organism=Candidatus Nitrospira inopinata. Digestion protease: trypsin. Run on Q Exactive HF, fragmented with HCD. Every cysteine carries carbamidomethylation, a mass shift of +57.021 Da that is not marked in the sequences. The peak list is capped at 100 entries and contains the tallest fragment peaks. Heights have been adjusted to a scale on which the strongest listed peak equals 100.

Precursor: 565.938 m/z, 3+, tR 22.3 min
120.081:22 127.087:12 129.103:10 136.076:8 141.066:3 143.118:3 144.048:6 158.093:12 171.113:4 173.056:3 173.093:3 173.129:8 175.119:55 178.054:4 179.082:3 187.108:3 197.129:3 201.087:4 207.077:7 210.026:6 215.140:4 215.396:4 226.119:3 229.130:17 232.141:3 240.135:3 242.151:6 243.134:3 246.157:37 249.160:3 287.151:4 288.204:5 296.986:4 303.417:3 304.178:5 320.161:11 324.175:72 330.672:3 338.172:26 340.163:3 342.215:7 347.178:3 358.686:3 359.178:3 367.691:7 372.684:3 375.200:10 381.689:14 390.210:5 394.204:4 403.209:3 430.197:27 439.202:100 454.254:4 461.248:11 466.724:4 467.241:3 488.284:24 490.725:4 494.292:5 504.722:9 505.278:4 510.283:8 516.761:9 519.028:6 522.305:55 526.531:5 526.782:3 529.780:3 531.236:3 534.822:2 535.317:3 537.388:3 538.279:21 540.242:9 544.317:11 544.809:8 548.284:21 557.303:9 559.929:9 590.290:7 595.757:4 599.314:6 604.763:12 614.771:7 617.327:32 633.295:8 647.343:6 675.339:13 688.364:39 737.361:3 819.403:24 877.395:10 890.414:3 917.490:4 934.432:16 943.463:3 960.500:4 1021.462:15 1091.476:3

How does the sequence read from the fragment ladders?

The precursor at m/z 565.938 with charge 3+ has a neutral mass of 1694.792 Da.

The y series is read from the C-terminus and starts from water plus a proton (19.018):
y1 175.119: +156.101 = R
y2 246.157: +71.038 = A
y3 375.200: +129.043 = E
y4 488.284: +113.084 = L/I
y5 617.327: +129.043 = E
y6 688.364: +71.037 = A
y7 819.403: +131.039 = M
y8 934.432: +115.029 = D
y9 1021.462: +87.030 = S
Last y ion to MH+: 674.34 = a gap (residues unknown)

From a start of one proton (1.007), the b ions read from the N-terminal end:
b2 304.178: +303.171 = a gap (could be F + R, in either order)
b3 467.241: +163.063 = Y
b4 538.279: +71.038 = A
b5 675.339: +137.060 = H
b7 877.395: +202.056 = a gap (could be D + S, in either order)

Sequence with mass gaps: {303.171}YAHSDMAELEAR. Each L may be isoleucine.

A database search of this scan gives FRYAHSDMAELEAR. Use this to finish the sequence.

303.171 = FR (calculated 303.170)
Calculated mass 1694.783 Da; observed 1694.792 Da.

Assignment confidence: 0.99
Fragment ions:
mz,ion
120.08,imm(F)
136.08,imm(Y)
158.09,y_1-17
173.09,int AE-28
175.12,y_1
201.09,int AE
215.14,int EL-28
229.13,y_2-17
243.13,int EL
246.16,y_2
287.15,b_2-17
304.18,b_2
338.17,b_5^2+
372.68,b_6-18^2+
375.20,y_3
381.69,b_6^2+
430.20,b_7-18^2+
439.20,b_7^2+
467.24,b_3
488.28,y_4
504.72,b_8^2+
510.28,a_4
531.24,b_9-18^2+
538.28,b_4
540.24,b_9^2+
559.93,prec-18^3+
595.76,b_10-18^2+
599.31,y_5-18
604.76,b_10^2+
617.33,y_5
647.34,a_5
675.34,b_5
688.36,y_6
819.40,y_7
877.40,b_7
934.43,y_8
1021.46,y_9